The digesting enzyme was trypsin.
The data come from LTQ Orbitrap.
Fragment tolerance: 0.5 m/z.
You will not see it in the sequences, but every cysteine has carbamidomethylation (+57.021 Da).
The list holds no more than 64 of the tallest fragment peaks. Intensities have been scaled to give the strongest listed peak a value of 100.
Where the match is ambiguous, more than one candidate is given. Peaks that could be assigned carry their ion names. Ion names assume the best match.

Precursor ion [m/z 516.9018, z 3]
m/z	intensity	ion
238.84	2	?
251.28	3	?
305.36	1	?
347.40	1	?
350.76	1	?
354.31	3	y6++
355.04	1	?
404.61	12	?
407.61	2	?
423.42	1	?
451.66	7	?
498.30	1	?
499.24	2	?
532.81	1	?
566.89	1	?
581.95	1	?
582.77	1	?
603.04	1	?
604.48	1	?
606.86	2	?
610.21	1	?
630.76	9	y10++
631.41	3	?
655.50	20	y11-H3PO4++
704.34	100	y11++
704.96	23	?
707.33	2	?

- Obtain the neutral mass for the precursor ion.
  It is 1547.684 Da, since (m/z − 1.00728) × 3 gives that value.

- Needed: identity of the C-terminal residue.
  Lysine (K)

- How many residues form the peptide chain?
  12 residues in total.

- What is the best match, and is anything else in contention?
  [+42.0106]-VFKFPT[+79.9663]PPGT[+79.9663]QK
Confidence: 99%